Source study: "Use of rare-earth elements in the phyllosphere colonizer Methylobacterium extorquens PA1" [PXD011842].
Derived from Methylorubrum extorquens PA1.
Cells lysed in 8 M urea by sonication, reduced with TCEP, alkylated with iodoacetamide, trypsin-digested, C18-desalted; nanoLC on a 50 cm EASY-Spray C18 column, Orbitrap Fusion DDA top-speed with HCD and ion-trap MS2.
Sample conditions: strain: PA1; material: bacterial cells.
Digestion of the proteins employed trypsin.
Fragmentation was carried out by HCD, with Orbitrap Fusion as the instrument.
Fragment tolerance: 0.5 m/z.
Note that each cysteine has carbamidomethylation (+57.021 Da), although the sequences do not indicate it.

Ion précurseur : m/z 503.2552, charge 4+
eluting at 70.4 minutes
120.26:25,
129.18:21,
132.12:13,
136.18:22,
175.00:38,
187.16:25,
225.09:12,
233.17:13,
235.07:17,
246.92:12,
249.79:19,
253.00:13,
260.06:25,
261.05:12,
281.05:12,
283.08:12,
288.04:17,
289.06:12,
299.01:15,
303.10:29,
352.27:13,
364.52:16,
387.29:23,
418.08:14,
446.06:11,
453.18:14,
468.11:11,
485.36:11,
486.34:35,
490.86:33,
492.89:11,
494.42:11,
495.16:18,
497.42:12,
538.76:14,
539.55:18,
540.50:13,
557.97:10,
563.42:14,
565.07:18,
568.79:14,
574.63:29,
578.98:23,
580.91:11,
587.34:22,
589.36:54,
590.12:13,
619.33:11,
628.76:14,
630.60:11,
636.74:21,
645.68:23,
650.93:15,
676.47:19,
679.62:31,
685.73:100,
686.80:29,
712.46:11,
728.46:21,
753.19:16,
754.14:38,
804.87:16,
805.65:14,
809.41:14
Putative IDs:
1. NYDFITKDTLAYFDKR	very strong
Mods: none
Monoisotopic mass: 2008.9894 Da
Backbone bonds with an ion: 7 of 15
Identified fragments:
y1	175.00
y2	303.10
y3	418.08
y12+++ or b8-NH3++	490.86
y4 or y9++	565.07
y10++	628.76
y11++	679.62
y5	728.46
b6	754.14
y13++	809.41